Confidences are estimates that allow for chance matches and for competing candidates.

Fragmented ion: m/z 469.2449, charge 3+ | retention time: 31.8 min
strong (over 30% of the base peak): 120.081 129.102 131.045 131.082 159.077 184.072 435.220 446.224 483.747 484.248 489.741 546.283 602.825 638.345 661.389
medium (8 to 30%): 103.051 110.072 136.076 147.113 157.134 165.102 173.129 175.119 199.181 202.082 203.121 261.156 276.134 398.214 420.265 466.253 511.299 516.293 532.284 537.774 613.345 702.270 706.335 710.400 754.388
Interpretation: [+43.0058]-SALLSHQDIHNK
Estimated confidence: 99%
Mods: carbamylation on the N-terminus
Molecular formula: C59H96N20O20
Calculated mass: 1404.7110 Da
Explained intensity: 54%
From protein: Zinc finger protein with KRAB and SCAN domains 8 (ZKSCAN8, Q15776)
Measured neutral mass: 1404.713 Da
Fragment assignments: 147.113 -> y1, 261.156 -> y2, 131.082 -> y2^2+, 398.214 -> y3, 511.299 -> y4, 754.388 -> y6, 446.224 -> y7^2+, 489.741 -> y8^2+, 546.283 -> y9^2+, 602.825 -> y10^2+, 638.345 -> y11^2+, 131.045 -> b1, 202.082 -> b2, 129.102 -> y1-H2O, 537.774 -> y9-NH3^2+, 184.072 -> b2-H2O, 103.051 -> a1, 110.072 -> imm H

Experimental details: Source organism: Homo sapiens. The sample: strain: U2OS; treatment: untreated; time: 0 h; extract: His10-SUMO-2 conjugate purification (denaturing). The protein sample was treated with trypsin for digestion. Fragmentation by HCD.